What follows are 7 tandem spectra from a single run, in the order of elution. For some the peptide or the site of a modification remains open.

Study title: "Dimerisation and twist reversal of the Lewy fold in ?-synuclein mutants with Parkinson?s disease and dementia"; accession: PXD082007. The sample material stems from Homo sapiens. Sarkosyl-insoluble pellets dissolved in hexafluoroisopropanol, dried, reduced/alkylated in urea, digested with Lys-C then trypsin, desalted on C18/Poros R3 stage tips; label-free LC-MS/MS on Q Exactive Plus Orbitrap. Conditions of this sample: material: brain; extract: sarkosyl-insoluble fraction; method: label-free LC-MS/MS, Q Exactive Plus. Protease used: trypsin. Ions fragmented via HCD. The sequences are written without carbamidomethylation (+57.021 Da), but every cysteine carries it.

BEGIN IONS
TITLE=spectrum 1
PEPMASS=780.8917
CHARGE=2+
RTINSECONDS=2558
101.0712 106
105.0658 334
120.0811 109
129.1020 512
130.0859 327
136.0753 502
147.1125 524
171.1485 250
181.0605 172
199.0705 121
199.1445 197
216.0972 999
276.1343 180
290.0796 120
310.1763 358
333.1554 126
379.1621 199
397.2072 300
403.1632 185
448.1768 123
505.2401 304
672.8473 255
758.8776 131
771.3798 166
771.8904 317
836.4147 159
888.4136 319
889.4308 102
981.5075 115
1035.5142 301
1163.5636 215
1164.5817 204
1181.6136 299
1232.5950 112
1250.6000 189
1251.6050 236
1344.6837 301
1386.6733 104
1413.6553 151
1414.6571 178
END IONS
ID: SQYSLTRAQQSYK picked at isotope +1, 99%
What each peak is:
  147.11 y1
  310.18 y2
  397.21 y3
  981.51 y8
  1181.61 y10
  1344.68 y11
  672.85 y11(2+)
  216.10 b2
  379.16 b3
  836.41 b7
  1035.51 b9
  1163.56 b10
  1250.60 b11
  1413.66 b12
  129.10 y1-H2O
  130.09 y1-NH3
  1164.58 y10-NH3
  199.07 b2-NH3
  448.18 b4-H2O
  1232.60 b11-H2O
  771.38 prec-H2O(2+)
  771.89 prec-NH3(2+)
  101.07 imm. Q
  136.08 imm. Y
  1251.61 b11 iso1
  1414.66 b12 iso1

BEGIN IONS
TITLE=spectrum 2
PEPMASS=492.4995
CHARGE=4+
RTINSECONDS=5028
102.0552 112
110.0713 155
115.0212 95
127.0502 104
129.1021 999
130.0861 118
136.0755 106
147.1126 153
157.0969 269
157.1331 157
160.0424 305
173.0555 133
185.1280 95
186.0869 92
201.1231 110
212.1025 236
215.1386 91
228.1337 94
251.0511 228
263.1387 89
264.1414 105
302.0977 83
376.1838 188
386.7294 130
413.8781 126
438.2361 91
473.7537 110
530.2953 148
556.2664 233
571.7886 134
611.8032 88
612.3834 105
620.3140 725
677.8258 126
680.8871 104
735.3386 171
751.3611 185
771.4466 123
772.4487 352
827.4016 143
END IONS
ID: GVGVALDDPYENYRRNK picked at isotope +1, 90%
What each peak is:
  147.11 y1
  571.79 y8(2+)
  620.31 y9(2+)
  413.88 y9(3+)
  677.83 y10(2+)
  735.34 y11(2+)
  827.40 y13(2+)
  157.10 b2
  130.09 y1-NH3
  611.80 y9-NH3(2+)
  129.10 a2
  157.13 int(AL-CO)
  185.13 int(AL)
  228.13 int(GVA)
  102.06 imm. E
  136.08 imm. Y

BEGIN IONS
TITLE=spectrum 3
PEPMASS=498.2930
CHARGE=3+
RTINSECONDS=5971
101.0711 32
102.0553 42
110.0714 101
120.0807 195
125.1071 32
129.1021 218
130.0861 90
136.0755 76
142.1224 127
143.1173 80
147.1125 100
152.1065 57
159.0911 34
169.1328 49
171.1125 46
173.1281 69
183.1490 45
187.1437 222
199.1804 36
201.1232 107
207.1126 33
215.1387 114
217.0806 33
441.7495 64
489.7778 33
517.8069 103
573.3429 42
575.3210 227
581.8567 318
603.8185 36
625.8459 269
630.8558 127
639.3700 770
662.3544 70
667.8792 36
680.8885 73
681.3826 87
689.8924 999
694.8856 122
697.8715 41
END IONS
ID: LTDSVLRSFRVAK picked at isotope +1, 90%
What each peak is:
  147.11 y1
  581.86 y10(2+)
  639.37 y11(2+)
  689.89 y12(2+)
  215.14 b2
  129.10 y1-H2O
  130.09 y1-NH3
  201.12 y2-NH3
  573.34 y10-NH3(2+)
  630.86 y11-NH3(2+)
  680.89 y12-H2O(2+)
  681.38 y12-NH3(2+)
  187.14 a2
  143.12 int(VA-CO)
  171.11 int(VA)
  217.08 int(TD)
  120.08 imm. F

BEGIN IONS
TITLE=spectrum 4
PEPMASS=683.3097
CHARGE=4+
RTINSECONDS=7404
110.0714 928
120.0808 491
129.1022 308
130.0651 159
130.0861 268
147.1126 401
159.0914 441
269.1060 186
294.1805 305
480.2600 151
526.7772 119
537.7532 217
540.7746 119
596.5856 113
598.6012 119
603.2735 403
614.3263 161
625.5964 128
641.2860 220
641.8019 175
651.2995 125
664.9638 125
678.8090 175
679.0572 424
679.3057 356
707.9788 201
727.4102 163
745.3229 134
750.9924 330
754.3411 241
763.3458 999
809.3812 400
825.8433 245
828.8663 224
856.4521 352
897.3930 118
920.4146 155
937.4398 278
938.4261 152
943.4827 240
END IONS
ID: EIRSQLESHSDQN[+0.9840]MHQAEEWFK, 90%; alternatively EIRSQLESHSDQ[+0.9840]NMHQAEEWFK, 10%
What each peak is (top candidate):
  147.11 y1
  294.18 y2
  480.26 y3
  809.38 y6
  937.44 y7
  537.75 y8(2+)
  603.27 y9(2+)
  825.84 y13(2+)
  596.59 y14(3+)
  625.60 y15(3+)
  614.33 b5
  727.41 b6
  856.45 b7
  943.48 b8
  540.77 b9(2+)
  641.80 b11(2+)
  763.35 b13(2+)
  828.87 b14(2+)
  897.39 b15(2+)
  598.60 b15(3+)
  641.29 b16(3+)
  664.96 b17(3+)
  707.98 b18(3+)
  750.99 b19(3+)
  129.10 y1-H2O
  130.09 y1-NH3
  920.41 y7-NH3
  754.34 b13-H2O(2+)
  678.81 prec-H2O(4+)
  679.06 prec-NH3(4+)
  269.11 int(MH)
  110.07 imm. H
  120.08 imm. F
  159.09 imm. W
  679.31 prec-NH3(4+) iso1

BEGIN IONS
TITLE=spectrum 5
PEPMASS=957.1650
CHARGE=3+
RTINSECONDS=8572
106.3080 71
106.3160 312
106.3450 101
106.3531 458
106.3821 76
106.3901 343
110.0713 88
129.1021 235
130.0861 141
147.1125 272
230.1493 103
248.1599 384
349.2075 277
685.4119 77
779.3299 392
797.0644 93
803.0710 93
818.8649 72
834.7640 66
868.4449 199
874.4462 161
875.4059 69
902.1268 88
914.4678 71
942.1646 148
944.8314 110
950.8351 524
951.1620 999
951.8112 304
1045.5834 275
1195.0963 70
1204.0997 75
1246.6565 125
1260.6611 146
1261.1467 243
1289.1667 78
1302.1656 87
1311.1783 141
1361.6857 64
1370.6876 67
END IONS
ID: AGSRYEDFSNLGTTHLLRLTSSLTTK picked at isotope +1, 90%
What each peak is:
  147.11 y1
  248.16 y2
  349.21 y3
  685.41 y12(2+)
  1045.58 y19(2+)
  779.33 b7
  818.86 b15(2+)
  875.41 b16(2+)
  1204.10 b22(2+)
  1311.18 b24(2+)
  1361.69 b25(2+)
  129.10 y1-H2O
  130.09 y1-NH3
  230.15 y2-H2O
  1195.10 b22-H2O(2+)
  1302.17 b24-H2O(2+)
  950.84 prec-H2O(3+)
  951.16 prec-NH3(3+)
  110.07 imm. H

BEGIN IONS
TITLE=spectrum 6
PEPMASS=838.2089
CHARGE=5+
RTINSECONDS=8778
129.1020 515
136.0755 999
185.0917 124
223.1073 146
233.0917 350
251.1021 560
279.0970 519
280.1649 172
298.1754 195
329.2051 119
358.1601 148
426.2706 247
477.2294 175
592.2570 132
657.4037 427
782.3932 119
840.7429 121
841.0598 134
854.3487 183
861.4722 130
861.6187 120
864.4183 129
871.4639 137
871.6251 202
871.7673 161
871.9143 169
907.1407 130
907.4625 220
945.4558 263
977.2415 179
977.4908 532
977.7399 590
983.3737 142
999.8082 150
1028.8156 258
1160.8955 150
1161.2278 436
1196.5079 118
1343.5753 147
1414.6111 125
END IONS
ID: YDPSLKPLSVSYDQATSLRILNN[+0.9840]GHAFNVEFDDSQDK picked at isotope +2, 45%; alternatively YDPSLKPLSVSYDQATSLRILNNGHAFNVEFDDSQDK picked at isotope +3, 35%; alternatively YDPSLKPLSVSYDQATSLRILN[+0.9840]NGHAFNVEFDDSQDK picked at isotope +2, 5%
What each peak is (top candidate):
  477.23 y4
  592.26 y5
  854.35 y7
  1196.51 y10
  1343.58 y11
  1414.61 y12
  1161.23 y31(3+)
  279.10 b2
  129.10 y1-H2O
  251.10 a2
  280.16 int(PSL-H2O)
  298.18 int(PSL)
  426.27 int(PSLK)
  136.08 imm. Y

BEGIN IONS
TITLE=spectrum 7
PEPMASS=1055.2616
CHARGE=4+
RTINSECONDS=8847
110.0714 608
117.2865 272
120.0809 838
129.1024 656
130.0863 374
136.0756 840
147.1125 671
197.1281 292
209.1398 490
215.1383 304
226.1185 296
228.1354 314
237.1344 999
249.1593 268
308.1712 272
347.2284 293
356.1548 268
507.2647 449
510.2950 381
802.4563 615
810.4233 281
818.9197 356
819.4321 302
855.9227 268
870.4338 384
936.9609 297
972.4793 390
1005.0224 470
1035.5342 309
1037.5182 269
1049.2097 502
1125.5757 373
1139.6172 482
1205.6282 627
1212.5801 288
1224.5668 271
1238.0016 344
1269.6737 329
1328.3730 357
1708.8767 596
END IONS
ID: VHAIPLRSSWVMTCAYAPSGNFVACGGLDNICSIYSLK picked at isotope +3, 50%; alternatively VHAIPLRSSWVMTCAYAPSGN[+0.9840]FVACGGLDNICSIYSLK picked at isotope +2, 10%
What each peak is (top candidate):
  147.11 y1
  347.23 y3
  510.30 y4
  870.43 y7
  1212.58 y10
  237.13 b2
  308.17 b3
  936.96 b16(2+)
  972.48 b17(2+)
  129.10 y1-H2O
  130.09 y1-NH3
  209.14 a2
  228.14 int(NI)
  356.15 int(PSGN)
  110.07 imm. H
  120.08 imm. F
  136.08 imm. Y